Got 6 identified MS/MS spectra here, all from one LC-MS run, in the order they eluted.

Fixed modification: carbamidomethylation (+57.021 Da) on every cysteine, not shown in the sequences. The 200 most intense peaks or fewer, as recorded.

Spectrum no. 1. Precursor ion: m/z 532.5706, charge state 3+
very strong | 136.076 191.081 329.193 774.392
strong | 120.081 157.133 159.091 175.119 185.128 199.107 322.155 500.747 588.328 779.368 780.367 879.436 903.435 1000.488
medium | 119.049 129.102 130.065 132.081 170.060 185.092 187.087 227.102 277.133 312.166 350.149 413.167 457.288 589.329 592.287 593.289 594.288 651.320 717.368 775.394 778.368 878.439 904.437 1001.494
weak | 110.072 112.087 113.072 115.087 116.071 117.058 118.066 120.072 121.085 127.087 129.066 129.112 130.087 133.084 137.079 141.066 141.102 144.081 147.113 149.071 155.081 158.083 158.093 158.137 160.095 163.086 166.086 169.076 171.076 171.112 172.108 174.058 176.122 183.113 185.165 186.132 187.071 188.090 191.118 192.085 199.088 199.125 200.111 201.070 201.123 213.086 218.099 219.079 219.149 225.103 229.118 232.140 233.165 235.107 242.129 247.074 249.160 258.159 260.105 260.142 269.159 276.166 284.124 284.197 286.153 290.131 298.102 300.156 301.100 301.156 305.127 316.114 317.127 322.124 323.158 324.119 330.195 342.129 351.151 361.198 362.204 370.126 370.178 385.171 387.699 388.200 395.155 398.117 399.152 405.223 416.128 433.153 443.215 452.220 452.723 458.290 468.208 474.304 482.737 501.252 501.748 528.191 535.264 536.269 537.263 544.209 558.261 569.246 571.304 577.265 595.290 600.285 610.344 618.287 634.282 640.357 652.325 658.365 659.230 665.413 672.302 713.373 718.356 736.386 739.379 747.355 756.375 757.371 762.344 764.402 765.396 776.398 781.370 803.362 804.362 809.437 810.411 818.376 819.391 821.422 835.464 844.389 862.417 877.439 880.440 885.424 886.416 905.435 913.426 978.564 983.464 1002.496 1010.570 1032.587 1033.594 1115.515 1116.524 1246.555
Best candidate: YWMDPEGEMKPGR
ID confidence: very strong
Intensity explained: 53%
Ions assigned: 112.087 immonium R-NH3, 127.087 PG-CO internal, 136.076 immonium Y, 137.079 immonium Y M+1, 155.081 PG internal, 158.093 y(1)-NH3+, 159.091 immonium W, 160.095 immonium W M+1, 175.119 y(1)+, 176.122 y(1)+ M+1, 185.092 DP-CO internal, 187.071 EG internal, 199.107 PE-CO internal, 200.111 PE-CO internal M+1, 213.086 DP internal, 219.079 MD-CO internal, 227.102 PE internal, 232.140 y(2)+, 247.074 MD internal, 260.142 MK internal, 284.124 PEG internal, 286.153 y(5)-NH3++, 298.102 EGE-H2O internal, 312.166 y(3)-NH3+, 316.114 EGE internal, 322.155 a(2)+, 323.158 a(2)+ M+1, 324.119 DPE-H2O internal, 329.193 y(3)+, 330.195 y(3)+ M+1, 342.129 DPE internal, 350.149 b(2)+, 351.151 b(2)+ M+1, 387.699 y(7)++, 388.200 y(7)++ M+1, 399.152 DPEG internal, 413.167 PEGE internal, 433.153 WMD internal, 443.215 y(8)-H2O++, 452.220 y(8)++, 452.723 y(8)++ M+1, 457.288 y(4)+, 458.290 y(4)+ M+1, 500.747 y(9)++, 501.252 y(9)++ M+1, 501.748 y(9)++ M+2, 544.209 PEGEM internal, 558.261 y(10)++, 571.304 y(5)-NH3+, 588.328 y(5)+, 589.329 y(5)+ M+1, 672.302 PEGEMK internal, 717.368 y(6)+, 756.375 y(7)-H2O+, 757.371 y(7)-NH3+, 774.392 y(7)+, 775.394 y(7)+ M+1, 776.398 y(7)+ M+2, 885.424 y(8)-H2O+, 886.416 y(8)-NH3+, 903.435 y(8)+, 904.437 y(8)+ M+1, 905.435 y(8)+ M+2, 983.464 y(9)-NH3+, 1000.488 y(9)+, 1001.494 y(9)+ M+1, 1002.496 y(9)+ M+2, 1115.515 y(10)+, 1116.524 y(10)+ M+1, 1246.555 y(11)+

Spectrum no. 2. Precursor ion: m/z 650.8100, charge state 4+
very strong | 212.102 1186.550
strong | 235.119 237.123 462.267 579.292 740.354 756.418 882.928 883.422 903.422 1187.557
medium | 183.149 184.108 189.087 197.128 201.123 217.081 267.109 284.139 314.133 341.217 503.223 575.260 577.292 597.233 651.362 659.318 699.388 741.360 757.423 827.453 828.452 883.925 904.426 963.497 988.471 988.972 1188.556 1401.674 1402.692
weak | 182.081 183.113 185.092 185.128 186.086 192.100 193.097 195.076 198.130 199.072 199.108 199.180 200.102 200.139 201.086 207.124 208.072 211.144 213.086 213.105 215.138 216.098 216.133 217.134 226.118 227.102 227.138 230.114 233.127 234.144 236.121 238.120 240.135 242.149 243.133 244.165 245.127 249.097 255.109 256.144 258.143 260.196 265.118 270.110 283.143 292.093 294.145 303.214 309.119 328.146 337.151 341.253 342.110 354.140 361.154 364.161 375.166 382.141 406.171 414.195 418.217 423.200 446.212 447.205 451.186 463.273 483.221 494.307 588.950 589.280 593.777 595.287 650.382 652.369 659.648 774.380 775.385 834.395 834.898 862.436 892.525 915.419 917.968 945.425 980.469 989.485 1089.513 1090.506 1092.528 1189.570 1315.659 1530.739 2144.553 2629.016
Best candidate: TDPVPNPNPHESKPWYYDSLSR selected as M+1
ID confidence: strong
Intensity explained: 44%
Ions assigned: 189.087 a(2)+, 199.072 b(2)-H2O+, 217.081 b(2)+, 245.127 y(2)-NH3+, 314.133 b(3)+, 354.140 HES internal, 364.161 PHE internal, 423.200 PNPN internal, 446.212 PNPH internal, 447.205 PWY internal, 462.267 y(4)+, 463.273 y(4)+ M+1, 575.260 PNPHE internal, 577.292 y(5)+, 579.292 PHESK internal, 588.950 y(14)+++, 589.280 y(14)+++ M+1, 593.777 y(9)++, 659.318 y(16)+++, 659.648 y(16)+++ M+1, 740.354 y(6)+, 741.360 y(6)+ M+1, 834.395 y(13)++, 834.898 y(13)++ M+1, 882.928 y(14)++, 883.422 y(14)++ M+1, 883.925 y(14)++ M+2, 903.422 y(7)+, 904.426 y(7)+ M+1, 915.419 b(9)-NH3+, 988.471 y(16)++, 988.972 y(16)++ M+1, 1089.513 y(8)+, 1186.550 y(9)+, 1187.557 y(9)+ M+1, 1188.556 y(9)+ M+2, 1401.674 y(11)+, 1530.739 y(12)+

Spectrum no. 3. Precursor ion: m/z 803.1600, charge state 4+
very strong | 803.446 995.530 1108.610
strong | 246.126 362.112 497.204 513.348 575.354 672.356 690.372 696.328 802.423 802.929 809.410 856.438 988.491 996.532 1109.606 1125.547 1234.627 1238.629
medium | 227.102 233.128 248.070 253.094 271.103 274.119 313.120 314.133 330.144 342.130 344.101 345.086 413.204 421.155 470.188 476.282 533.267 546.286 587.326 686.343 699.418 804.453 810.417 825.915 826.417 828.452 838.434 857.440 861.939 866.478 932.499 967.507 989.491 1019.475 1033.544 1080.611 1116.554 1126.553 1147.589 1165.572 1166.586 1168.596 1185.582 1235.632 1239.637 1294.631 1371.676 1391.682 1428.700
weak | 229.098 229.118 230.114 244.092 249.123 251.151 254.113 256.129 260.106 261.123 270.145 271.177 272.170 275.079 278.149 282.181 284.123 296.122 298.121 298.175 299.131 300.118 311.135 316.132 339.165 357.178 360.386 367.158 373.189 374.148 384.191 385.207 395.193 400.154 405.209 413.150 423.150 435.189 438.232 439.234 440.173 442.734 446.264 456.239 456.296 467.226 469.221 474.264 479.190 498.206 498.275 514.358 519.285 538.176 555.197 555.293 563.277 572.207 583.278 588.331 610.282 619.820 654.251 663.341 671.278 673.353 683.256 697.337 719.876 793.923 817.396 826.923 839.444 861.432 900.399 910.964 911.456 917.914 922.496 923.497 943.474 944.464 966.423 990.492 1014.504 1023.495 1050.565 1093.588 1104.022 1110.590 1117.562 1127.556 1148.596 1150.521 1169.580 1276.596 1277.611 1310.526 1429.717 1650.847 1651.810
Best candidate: KVVETDPSPYCIVAPDTVIHCEGEPIKR
ID confidence: strong
Intensity explained: 26%
Ions assigned: 284.123 APD internal, 296.122 TDP-H2O internal, 300.118 DPS internal, 314.133 TDP internal, 373.189 CIV internal, 385.207 b(7)++, 413.204 PDTV internal, 421.155 PYC internal, 513.348 y(4)+, 563.277 y(9)++, 619.820 y(10)++, 663.341 PDTVIH internal, 672.356 b(6)+, 699.418 y(6)+, 719.876 y(12)++, 817.396 y(14)-NH3++, 825.915 y(14)++, 826.417 y(14)++ M+1, 826.923 y(14)++ M+2, 828.452 y(7)+, 838.434 b(8)-H2O+, 839.444 b(8)-H2O+ M+1, 856.438 b(8)+, 857.440 b(8)+ M+1, 861.432 y(15)++, 861.939 y(15)++ M+1, 910.964 y(16)++, 967.507 y(17)++, 988.491 y(8)+, 989.491 y(8)+ M+1, 990.492 y(8)+ M+2, 1116.554 b(10)+, 1117.562 b(10)+ M+1, 1125.547 y(9)+, 1126.553 y(9)+ M+1, 1127.556 y(9)+ M+2, 1238.629 y(10)+, 1239.637 y(10)+ M+1, 1276.596 b(11)+, 1371.676 b(12)-H2O+

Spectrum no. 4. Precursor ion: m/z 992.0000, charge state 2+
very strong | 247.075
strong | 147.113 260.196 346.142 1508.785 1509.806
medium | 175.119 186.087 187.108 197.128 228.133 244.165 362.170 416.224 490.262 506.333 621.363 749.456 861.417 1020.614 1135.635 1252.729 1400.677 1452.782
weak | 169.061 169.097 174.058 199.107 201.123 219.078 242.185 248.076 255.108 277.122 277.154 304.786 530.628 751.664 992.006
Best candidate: MDVQGSTQDSAIKDFVLK selected as M+1
ID confidence: strong
Intensity explained: 62%
Ions assigned: 147.113 y(1)+, 186.087 QG internal, 219.078 a(2)+, 228.133 VQ internal, 242.185 y(2)-H2O+, 247.075 b(2)+, 248.076 b(2)+ M+1, 260.196 y(2)+, 346.142 b(3)+, 362.170 DFV internal, 490.262 KDFV internal, 506.333 y(4)+, 621.363 y(5)+, 749.456 y(6)+, 1020.614 y(9)+, 1135.635 y(10)+, 1508.785 y(14)+

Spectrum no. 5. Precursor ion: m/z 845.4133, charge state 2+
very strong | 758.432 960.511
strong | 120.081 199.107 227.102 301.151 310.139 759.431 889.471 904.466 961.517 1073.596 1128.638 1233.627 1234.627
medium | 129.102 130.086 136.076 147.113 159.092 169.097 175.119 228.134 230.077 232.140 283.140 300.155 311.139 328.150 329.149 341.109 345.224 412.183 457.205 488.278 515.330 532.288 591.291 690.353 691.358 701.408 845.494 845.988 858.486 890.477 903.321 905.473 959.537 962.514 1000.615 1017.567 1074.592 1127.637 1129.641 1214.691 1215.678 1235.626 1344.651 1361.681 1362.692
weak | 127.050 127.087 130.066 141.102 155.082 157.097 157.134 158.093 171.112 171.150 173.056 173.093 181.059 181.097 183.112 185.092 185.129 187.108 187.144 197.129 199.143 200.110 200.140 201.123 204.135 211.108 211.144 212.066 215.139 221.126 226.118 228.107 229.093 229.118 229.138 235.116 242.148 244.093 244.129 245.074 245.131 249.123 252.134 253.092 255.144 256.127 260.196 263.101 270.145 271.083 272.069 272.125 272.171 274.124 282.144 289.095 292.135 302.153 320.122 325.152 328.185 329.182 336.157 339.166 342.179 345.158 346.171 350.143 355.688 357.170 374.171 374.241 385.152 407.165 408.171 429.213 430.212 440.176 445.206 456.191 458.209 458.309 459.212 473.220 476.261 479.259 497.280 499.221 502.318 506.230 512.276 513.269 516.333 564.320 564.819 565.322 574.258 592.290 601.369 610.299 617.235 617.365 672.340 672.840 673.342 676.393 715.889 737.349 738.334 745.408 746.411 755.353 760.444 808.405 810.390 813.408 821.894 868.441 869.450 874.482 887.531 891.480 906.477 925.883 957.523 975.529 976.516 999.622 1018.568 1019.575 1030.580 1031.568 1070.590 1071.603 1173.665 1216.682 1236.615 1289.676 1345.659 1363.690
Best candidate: GN[Deamidated]GVQCLAMGWGLLGR
ID confidence: very strong
Intensity explained: 40%
Ions assigned: 158.093 y(1)-NH3+, 159.092 immonium W, 173.056 b(2)+, 175.119 y(1)+, 212.066 b(3)-H2O+, 230.077 b(3)+, 232.140 y(2)+, 272.125 N[Deamidated]GV internal, 301.151 a(4)+, 302.153 a(4)+ M+1, 329.149 b(4)+, 345.158 CLA internal, 345.224 y(3)+, 440.176 b(5)-NH3+, 457.205 b(5)+, 458.209 b(5)+ M+1, 458.309 y(4)+, 473.220 QCLA internal, 515.330 y(5)+, 516.333 y(5)+ M+1, 617.235 b(6)+, 701.408 y(6)+, 758.432 y(7)+, 759.431 y(7)+ M+1, 889.471 y(8)+, 890.477 y(8)+ M+1, 891.480 y(8)+ M+2, 960.511 y(9)+, 961.517 y(9)+ M+1, 962.514 y(9)+ M+2, 1073.596 y(10)+, 1074.592 y(10)+ M+1, 1233.627 y(11)+, 1234.627 y(11)+ M+1, 1235.626 y(11)+ M+2, 1344.651 y(12)-NH3+, 1345.659 y(12)-NH3+ M+1, 1361.681 y(12)+, 1362.692 y(12)+ M+1, 1363.690 y(12)+ M+2

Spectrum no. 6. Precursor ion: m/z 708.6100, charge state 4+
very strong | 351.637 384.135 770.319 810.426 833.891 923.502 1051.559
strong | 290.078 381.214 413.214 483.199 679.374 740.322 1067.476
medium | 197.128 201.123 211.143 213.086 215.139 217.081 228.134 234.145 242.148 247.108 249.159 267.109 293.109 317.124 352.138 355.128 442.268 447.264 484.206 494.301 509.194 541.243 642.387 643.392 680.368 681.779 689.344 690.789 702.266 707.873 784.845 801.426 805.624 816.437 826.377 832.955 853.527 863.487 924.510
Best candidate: MDHVGTEPSIKEDQVIQLMNAIFSK selected as M+1
ID confidence: strong
Intensity explained: 53%
Ions assigned: 201.123 SI internal, 228.134 QV internal, 234.145 y(2)+, 242.148 IQ internal, 381.214 y(3)+, 384.135 b(3)+, 483.199 b(4)+, 484.206 b(4)+ M+1, 494.301 y(4)+, 679.374 y(6)+, 770.319 b(7)+, 810.426 y(7)+, 816.437 y(22)+++, 833.891 b(15)++, 923.502 y(8)+, 924.510 y(8)+ M+1, 1051.559 y(9)+, 1067.476 b(10)+

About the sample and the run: Organism of origin: Homo sapiens. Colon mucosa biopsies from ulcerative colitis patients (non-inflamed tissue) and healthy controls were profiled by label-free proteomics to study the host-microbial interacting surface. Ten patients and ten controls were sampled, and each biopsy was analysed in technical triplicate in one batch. Conditions of this sample: material: colon mucosa biopsy (sigmoid); clinical group: ulcerative colitis (non-inflamed tissue); method: nanoLC C18, Q Exactive Plus, positive DDA, label-free. Dissociation method: HCD.